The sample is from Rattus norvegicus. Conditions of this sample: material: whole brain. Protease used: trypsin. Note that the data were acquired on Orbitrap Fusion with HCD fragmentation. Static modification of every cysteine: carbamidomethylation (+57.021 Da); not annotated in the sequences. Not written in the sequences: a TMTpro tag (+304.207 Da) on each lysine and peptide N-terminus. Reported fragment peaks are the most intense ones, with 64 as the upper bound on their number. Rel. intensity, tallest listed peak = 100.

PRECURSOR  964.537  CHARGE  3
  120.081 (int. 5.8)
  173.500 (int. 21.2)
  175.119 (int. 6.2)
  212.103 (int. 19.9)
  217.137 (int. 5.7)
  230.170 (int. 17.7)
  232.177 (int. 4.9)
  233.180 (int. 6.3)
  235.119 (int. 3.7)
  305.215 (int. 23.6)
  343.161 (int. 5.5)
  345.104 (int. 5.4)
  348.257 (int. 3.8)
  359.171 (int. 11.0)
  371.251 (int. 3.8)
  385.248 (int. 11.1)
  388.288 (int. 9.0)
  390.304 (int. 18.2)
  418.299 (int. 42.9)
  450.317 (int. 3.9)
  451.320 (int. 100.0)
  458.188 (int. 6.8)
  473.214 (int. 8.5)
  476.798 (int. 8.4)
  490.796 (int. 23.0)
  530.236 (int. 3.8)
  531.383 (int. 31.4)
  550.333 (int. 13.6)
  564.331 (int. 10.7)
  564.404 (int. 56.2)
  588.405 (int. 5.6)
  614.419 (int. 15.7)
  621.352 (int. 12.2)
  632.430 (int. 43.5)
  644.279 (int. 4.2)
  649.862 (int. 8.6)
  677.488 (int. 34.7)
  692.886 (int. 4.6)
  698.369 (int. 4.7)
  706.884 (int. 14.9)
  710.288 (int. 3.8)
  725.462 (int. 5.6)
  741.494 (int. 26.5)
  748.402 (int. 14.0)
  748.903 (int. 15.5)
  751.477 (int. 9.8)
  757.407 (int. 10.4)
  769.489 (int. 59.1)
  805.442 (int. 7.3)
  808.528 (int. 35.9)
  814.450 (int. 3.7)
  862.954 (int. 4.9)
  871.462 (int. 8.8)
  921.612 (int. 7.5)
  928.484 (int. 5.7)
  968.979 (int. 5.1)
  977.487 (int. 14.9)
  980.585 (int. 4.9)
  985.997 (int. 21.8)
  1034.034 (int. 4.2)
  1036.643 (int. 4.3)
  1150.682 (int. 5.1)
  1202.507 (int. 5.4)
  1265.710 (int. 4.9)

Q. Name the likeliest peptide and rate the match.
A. IITHPNFNGNTLDNDIMLIK (confidence 0.99)

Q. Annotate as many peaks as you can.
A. 120.081: F immonium | 212.103: PN internal | 235.119: HP internal | 305.215: intact tag | 343.161: LDN internal | 345.104: DND internal | 359.171: PNF internal | 385.248: b4^2 | 390.304: a1 | 418.299: b1 | 451.320: y1 | 458.188: LDND internal | 473.214: PNFN internal | 490.796: b6^2 | 530.236: PNFNG internal | 531.383: b2 | 564.331: b7^2 | 564.404: y2 | 614.419: b3-18 | 621.352: b8^2 | 632.430: b3 | 644.279: PNFNGN internal | 649.862: b9^2 | 677.488: y3 | 698.369: b10-17^2 | 706.884: b10^2 | 741.494: a4 | 748.402: b11-18^2 | 748.903: b11-18^2+i | 751.477: b4-18 | 757.407: b11^2 | 769.489: b4 | 805.442: b12-17^2 | 808.528: y4 | 862.954: b13-17^2 | 871.462: b13^2 | 921.612: y5 | 928.484: b14^2 | 977.487: b15-17^2 | 980.585: b6 | 985.997: b15^2 | 1034.034: b16-17^2 | 1036.643: y6 | 1150.682: y7 | 1265.710: y8

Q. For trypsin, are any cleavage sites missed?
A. None.

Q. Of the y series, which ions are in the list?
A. y1, y2, y3, y4, y5, y6, y7 and y8.

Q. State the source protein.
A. Trypsin (P00761, Sus scrofa), residues 78 to 97.

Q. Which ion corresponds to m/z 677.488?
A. m/z 677.488 is y3: the last 3 residues (LIK), charge 1+.